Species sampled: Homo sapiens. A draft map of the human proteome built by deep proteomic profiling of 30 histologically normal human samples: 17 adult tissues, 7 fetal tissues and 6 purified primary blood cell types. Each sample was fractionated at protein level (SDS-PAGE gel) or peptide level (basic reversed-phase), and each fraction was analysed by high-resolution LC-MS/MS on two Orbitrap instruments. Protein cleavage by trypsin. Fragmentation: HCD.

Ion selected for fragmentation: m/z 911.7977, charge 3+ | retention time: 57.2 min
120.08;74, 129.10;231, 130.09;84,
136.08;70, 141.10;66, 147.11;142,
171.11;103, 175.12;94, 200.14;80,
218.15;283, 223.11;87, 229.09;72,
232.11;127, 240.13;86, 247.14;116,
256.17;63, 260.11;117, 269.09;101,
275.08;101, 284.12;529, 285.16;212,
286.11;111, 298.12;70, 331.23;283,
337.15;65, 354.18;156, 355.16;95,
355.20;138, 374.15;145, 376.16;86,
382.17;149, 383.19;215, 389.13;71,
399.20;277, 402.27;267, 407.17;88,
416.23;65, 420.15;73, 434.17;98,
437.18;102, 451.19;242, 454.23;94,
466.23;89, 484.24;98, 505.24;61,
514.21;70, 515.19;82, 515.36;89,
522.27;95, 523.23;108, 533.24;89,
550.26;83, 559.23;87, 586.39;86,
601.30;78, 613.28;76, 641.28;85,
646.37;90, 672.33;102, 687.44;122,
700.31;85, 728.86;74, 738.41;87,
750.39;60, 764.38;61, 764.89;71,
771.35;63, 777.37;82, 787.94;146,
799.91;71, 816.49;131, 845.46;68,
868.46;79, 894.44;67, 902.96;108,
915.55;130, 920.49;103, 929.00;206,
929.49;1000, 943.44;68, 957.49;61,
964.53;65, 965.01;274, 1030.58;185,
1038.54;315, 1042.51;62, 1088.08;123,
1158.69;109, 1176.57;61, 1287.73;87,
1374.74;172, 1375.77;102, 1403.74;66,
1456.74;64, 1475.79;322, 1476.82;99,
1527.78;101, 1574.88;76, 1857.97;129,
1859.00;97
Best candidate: LGNNC[Carbamidomethyl]VFAPADVTSEKDVQ[Deamidated]TALALAK
Assignment confidence: near certain, 99%
Close rivals: none
Elemental formula: C118H193N31O41S | Monoisotopic mass: 2732.3691 Da | Bond coverage: 21 of 25 | Taxon: Homo sapiens | Precursor neutral mass: 2732.371 Da | Residues the ladder does not order: L1-G2, P9-A10, S14-K16
Peak annotations: 147.11 = y1; 218.15 = y2; 331.23 = y3; 402.27 = y4; 515.36 = y5; 586.39 = y6; 687.44 = y7; 816.49 = y8; 915.55 = y9; 1030.58 = y10; 1374.74 = y13; 1475.79 = y14; 738.41 = y14++; 787.94 = y15++; 845.46 = y16++; 1857.97 = y18; 929.49 = y18++; 965.01 = y19++; 1038.54 = y20++; 1088.08 = y21++; 171.11 = b2; 285.16 = b3; 399.20 = b4; 559.23 = b5; 129.10 = y1-H2O; 130.09 = y1-NH3; 200.14 = y2-H2O; 920.49 = y18-H2O++; 382.17 = b4-NH3; 641.28 = b6-NH3; 229.09 = int. NN; 232.11 = int. C[Carbamidomethyl]V-CO; 240.13 = int. APA; 247.14 = int. VF; 256.17 = int. ALA; 260.11 = int. C[Carbamidomethyl]V; 275.08 = int. NC[Carbamidomethyl]; 284.12 = int. PAD; 286.11 = int. GNN; 355.16 = int. APAD; 374.15 = int. NC[Carbamidomethyl]V; 383.19 = int. PADV; 389.13 = int. NNC[Carbamidomethyl]; 407.17 = int. C[Carbamidomethyl]VF; 484.24 = int. PADVT; 120.08 = immonium F